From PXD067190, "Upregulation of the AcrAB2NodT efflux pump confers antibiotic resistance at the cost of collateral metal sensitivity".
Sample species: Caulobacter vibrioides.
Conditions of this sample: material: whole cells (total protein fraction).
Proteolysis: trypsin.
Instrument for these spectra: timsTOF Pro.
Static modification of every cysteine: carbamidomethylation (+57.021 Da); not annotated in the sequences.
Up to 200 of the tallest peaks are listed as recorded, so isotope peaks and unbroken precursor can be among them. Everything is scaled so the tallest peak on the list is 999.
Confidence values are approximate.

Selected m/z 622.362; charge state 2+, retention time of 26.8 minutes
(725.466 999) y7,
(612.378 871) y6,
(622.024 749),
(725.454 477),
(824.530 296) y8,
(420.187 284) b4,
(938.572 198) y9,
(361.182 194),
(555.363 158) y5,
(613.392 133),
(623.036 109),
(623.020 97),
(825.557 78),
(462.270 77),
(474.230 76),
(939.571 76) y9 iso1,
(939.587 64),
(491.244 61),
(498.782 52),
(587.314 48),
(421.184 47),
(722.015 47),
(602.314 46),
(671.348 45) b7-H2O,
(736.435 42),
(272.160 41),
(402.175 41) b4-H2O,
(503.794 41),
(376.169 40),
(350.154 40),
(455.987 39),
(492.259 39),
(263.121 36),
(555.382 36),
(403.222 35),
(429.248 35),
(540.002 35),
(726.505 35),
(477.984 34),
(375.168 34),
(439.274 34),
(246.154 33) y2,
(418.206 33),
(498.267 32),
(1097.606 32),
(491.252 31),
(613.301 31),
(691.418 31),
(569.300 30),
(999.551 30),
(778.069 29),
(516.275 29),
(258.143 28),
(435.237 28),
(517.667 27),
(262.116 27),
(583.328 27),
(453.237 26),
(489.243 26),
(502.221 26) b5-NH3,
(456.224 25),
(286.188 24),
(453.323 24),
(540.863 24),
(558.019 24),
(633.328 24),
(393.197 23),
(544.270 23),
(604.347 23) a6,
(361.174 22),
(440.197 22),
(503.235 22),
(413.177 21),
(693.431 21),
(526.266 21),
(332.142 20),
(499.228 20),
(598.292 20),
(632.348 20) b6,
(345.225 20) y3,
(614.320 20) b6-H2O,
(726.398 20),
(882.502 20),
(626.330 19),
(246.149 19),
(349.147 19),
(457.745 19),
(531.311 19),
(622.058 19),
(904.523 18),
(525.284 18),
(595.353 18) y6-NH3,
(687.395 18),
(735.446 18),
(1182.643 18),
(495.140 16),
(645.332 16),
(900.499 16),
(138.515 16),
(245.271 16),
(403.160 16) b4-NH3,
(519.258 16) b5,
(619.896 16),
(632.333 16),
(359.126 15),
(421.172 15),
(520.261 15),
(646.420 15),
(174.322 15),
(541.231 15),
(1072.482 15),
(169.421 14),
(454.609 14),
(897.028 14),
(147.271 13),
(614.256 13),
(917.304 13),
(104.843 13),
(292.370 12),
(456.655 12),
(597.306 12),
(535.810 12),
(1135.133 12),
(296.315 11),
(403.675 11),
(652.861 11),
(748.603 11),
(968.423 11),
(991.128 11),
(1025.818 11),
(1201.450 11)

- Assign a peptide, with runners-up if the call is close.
  ASFNVLGPLVAR - 0.99

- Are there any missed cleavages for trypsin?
  None were missed.